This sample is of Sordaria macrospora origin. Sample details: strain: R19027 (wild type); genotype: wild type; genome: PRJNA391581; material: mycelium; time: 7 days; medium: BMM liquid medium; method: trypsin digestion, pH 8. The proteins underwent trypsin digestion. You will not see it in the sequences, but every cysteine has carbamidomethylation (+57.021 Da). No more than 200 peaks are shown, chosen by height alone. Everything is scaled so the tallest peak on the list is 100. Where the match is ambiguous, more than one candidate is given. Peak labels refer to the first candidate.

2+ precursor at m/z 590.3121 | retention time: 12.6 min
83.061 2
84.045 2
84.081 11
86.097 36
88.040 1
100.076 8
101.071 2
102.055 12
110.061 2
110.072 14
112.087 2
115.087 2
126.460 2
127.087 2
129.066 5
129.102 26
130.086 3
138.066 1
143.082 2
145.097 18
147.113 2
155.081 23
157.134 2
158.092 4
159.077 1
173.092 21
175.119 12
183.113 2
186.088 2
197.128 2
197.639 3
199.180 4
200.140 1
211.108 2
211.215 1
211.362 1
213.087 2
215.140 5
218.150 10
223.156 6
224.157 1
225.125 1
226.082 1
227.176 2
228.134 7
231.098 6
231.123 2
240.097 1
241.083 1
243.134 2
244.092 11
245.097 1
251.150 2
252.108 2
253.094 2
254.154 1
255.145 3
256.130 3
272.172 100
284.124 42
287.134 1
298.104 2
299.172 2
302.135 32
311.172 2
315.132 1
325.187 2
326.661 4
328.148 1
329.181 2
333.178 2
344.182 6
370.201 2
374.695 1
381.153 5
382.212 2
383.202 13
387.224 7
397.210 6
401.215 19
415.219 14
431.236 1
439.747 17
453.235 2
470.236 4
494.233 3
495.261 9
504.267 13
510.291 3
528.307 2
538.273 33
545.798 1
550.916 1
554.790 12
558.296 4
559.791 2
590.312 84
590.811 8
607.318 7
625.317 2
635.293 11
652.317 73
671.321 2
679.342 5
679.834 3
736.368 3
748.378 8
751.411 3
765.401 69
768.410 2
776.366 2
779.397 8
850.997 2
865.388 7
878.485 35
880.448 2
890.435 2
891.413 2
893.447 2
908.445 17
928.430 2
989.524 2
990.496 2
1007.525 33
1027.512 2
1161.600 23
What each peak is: 175.12 is y1; 272.17 is y2; 401.22 is y3; 538.27 is y4; 652.32 is y5; 326.66 is y5++; 765.40 is y6; 383.20 is y6++; 878.49 is y7; 439.75 is y7++; 1007.53 is y8; 504.27 is y8++; 554.79 is y9++; 173.09 is b2; 302.14 is b3; 415.22 is b4; 528.31 is b5; 779.40 is b7; 908.45 is b8; 158.09 is y1-NH3; 255.15 is y2-NH3; 635.29 is y5-NH3; 748.38 is y6-NH3; 374.70 is y6-NH3++; 431.24 is y7-NH3++; 989.52 is y8-H2O; 990.50 is y8-NH3; 495.26 is y8-H2O++; 155.08 is b2-H2O; 284.12 is b3-H2O; 397.21 is b4-H2O; 510.29 is b5-H2O; 625.32 is b6-NH3; 890.44 is b8-H2O; 891.41 is b8-NH3; 145.10 is a2; 387.22 is a4; 751.41 is a7; 880.45 is a8; 590.31 is prec++; 199.18 is internal LL-CO; 200.14 is internal LN-CO; 213.09 is internal TE-H2O; 215.14 is internal EL-CO; 225.13 is internal EL-H2O; 227.18 is internal LL; 228.13 is internal LN; 231.10 is internal TE; 243.13 is internal EL; 252.11 is internal NH; 344.18 is internal TEL; 381.15 is internal NHE; 494.23 is internal LNHE; 84.05 is Imm-E-H2O; 86.10 is Imm-L/I; 102.06 is Imm-E; 110.07 is Imm-H; 112.09 is Imm-R-NH3; 590.81 is prec++ iso1
What it could be:
1) ATELLNHEPR: 99%
PTMs: none
Explained intensity: 80%
Cleavages seen: 9 of 9
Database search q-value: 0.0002
Source protein: Probable vacuolar protein sorting-associated protein 16 homolog (SMACR_00085, A0A8S8ZK09)
Location: 523-532
Taxon: Sordaria macrospora
Precursor neutral mass: 1178.610 Da
Termini: one end was not made by the enzyme
Residues whose order the peaks leave open: none